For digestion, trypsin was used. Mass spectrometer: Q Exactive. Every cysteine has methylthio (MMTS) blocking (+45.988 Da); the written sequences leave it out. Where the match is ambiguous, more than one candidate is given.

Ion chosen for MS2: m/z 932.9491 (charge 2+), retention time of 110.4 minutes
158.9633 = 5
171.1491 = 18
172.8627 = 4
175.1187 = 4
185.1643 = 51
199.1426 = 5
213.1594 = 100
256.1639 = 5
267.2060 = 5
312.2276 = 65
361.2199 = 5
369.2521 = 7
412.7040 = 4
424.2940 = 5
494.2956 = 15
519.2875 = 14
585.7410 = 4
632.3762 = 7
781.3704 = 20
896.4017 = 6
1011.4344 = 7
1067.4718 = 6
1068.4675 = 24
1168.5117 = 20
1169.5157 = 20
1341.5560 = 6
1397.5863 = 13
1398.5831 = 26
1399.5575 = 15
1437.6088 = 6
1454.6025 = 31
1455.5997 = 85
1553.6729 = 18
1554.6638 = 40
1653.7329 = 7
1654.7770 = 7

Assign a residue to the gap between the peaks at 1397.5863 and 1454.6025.
Here the gap is 57.0162, a match for glycine (G) with its residue mass of 57.0215.

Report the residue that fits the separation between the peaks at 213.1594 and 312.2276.
The residue matching the gap of 99.0682 is valine (V), residue mass 99.0684.

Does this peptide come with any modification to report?
No modifications to list.

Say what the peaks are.
internal VV-28 171.1491
y1 175.1187
a2 185.1643
internal VV 199.1426
b2 213.1594
internal VVG 256.1639
b3 312.2276
y3 361.2199
internal IVVG 369.2521
y5 519.2875
y6 632.3762
y7 781.3704
y8 896.4017
y10 1067.4718
y11 1168.5117
y11 iso1 1169.5157
y14 1397.5863
y15 1454.6025
y16 1553.6729

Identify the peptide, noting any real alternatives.
VIVVGGGDTGNDCLGTSVR - 99%

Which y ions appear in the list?
y1, y3, y5, y6, y7, y8, y10, y11, y14, y15 and y16.

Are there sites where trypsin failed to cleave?
Zero.

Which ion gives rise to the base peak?
Identity of m/z 213.1594: b2 - the first 2 residues (VI), charge 1+.

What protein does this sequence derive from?
Glutamate synthase [NADH] (GLT1, Q12680), residues 1924 to 1942.